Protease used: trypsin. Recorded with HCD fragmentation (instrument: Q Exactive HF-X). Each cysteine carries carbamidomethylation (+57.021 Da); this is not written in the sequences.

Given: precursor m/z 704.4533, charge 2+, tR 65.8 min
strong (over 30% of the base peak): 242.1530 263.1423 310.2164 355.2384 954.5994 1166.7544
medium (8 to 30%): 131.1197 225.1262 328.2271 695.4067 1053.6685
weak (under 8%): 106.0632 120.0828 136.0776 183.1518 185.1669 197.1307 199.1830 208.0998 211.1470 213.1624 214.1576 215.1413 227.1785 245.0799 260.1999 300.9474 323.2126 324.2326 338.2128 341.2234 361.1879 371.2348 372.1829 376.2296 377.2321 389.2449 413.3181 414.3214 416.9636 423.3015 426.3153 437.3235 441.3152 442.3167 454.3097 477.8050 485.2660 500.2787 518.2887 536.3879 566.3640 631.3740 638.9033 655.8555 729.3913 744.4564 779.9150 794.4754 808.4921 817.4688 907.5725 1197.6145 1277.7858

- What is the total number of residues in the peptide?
  12 residues long.

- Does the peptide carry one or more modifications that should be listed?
  No modification to report.

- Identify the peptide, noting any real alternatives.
    IQIVPIIIEELK (secure)

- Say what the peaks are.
  m/z 183.1518: internal-PI-CO
m/z 185.1669: internal-IV-CO
m/z 197.1307: internal-VP
m/z 199.1830: internal-II-CO
m/z 211.1470: internal-PI
m/z 213.1624: internal-IV
m/z 214.1576: a2
m/z 225.1262: b2-NH3
m/z 227.1785: internal-II
m/z 242.1530: b2
m/z 260.1999: y2
m/z 310.2164: internal-IVP
m/z 324.2326: internal-PII
m/z 338.2128: b3-NH3
m/z 341.2234: internal-QIV
m/z 355.2384: b3
m/z 371.2348: y3-H2O
m/z 372.1829: internal-IEE
m/z 389.2449: y3
m/z 423.3015: internal-IVPI
m/z 426.3153: a4
m/z 454.3097: b4
m/z 477.8050: y8++
m/z 485.2660: internal-IIEE
m/z 500.2787: y4-H2O
m/z 518.2887: y4
m/z 566.3640: internal-PIIIE
m/z 631.3740: y5
m/z 638.9033: y11-H2O++
m/z 695.4067: internal-PIIIEE
m/z 744.4564: y6
m/z 954.5994: y8
m/z 1053.6685: y9
m/z 1166.7544: y10
m/z 1277.7858: y11-NH3

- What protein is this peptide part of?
  EAL domain-containing protein (RAK27_11105, A0AAW9KAH5, Carnobacterium maltaromaticum), residues 341 to 352.

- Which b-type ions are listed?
  b2, b3 and b4.